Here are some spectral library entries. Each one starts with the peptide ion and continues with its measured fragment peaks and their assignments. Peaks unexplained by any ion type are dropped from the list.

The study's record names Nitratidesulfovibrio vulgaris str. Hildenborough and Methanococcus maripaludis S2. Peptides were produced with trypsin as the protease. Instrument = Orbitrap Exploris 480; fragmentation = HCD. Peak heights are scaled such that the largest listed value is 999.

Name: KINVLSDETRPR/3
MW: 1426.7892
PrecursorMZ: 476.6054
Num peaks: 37
101.108 41 a1
175.119 21 y1
186.124 86 internal NV-CO
214.120 41 internal NV
214.193 29 a2
224.176 25 b2-H2O
225.161 18 b2-NH3
228.135 44 internal IN
242.187 28 b2
265.164 113 y4++
272.173 51 y2
320.679 26 y5-H2O++
327.203 56 internal INV
329.686 143 y5++
339.205 19 b3-NH3
387.204 15 y6++
427.303 16 a4
430.718 32 y7++
455.300 19 b4
470.930 176 precursor-NH3+++
487.258 212 y8++
512.297 16 y4-NH3
529.325 18 y4
536.791 154 y9++
570.306 37 b10-NH3++
585.298 55 y10-NH3++
593.814 999 y10++
641.342 48 y5-NH3
650.355 560 y11++
658.363 23 y5
756.366 23 y6-NH3
770.439 16 b7
843.399 67 y7-NH3
860.429 44 y7
956.487 35 y8-NH3
973.509 43 y8
1072.573 14 y9
Confidence in the match: 99%